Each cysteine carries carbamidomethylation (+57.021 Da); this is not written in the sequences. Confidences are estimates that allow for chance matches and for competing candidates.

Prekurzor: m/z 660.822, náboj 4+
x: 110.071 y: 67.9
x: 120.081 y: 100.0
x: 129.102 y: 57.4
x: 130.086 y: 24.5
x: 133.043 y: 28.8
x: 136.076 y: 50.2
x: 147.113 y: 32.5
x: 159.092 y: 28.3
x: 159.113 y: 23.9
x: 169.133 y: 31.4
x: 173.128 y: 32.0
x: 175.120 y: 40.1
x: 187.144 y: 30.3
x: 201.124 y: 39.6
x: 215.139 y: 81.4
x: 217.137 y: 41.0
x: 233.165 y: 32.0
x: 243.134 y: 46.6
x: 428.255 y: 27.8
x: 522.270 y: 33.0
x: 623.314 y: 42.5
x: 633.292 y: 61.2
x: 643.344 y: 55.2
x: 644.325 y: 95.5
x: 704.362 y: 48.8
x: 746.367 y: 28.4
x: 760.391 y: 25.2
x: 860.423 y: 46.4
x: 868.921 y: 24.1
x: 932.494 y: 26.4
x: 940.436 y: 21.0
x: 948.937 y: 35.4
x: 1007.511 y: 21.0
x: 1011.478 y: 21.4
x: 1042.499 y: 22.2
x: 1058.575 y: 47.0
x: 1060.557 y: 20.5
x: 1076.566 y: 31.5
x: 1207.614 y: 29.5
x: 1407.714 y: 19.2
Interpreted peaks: 175.120: y1; 1058.575: y9; 1407.714: y12; 704.362: y12++; 868.921: y15++; 948.937: y16++; 243.134: b2; 215.139: a2; 110.071: imm. H; 120.081: imm. F; 133.043: imm. C(cam)
Match: LETTLSVCAEEPDHSQLFTHLGR
Confidence: strong
Modified residues: only the fixed ones
Formula: C113H178N32O39S
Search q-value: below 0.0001
Protein: TNFAIP3-interacting protein 1 (Tnip1, Q9WUU8)
Position in protein: 177-199
Residues the ladder does not order: L1-E2, T3-V7, A9-E11, P12-H14, S15-G22

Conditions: The sample material stems from Mus musculus. Proteolytic enzyme: trypsin. Instrument: Orbitrap Exploris 480, HCD.